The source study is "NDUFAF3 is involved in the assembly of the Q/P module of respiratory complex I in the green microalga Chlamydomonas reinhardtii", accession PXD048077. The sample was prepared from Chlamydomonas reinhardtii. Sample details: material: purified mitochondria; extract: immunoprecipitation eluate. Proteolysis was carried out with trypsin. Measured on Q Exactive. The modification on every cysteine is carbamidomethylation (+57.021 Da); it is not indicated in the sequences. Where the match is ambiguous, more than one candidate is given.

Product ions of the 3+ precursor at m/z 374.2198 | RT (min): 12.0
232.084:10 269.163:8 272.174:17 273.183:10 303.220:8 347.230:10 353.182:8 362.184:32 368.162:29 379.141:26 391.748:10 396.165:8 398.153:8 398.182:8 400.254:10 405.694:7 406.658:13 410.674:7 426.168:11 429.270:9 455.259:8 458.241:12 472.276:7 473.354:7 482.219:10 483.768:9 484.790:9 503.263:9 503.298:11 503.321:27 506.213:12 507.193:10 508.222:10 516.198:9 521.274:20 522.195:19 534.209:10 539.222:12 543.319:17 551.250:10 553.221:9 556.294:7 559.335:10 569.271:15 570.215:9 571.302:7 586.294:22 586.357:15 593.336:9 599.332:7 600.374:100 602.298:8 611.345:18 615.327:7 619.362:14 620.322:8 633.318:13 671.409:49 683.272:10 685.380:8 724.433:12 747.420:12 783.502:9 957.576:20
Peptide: YTGKAPGVISK
Confidence: very strong, 99%
Modifications: none
Chemical formula: C51H85N13O15
Error: +7.8 ppm
Explained intensity: 30%
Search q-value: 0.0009
Source protein: dihydrolipoyllysine-residue succinyltransferase (CHLRE_07g343700v5, A8ITS8)
Protein's organism: Chlamydomonas reinhardtii
Neutral mass: 1119.638 Da
Labelled peaks: y6 600.37 | y7 671.41 | y5 503.32 | y10 957.58 | b5 521.27 | y3 347.23 | y8++ 400.25 | y8-NH3++ 391.75 | y4-NH3 429.27 | b5-H2O 503.26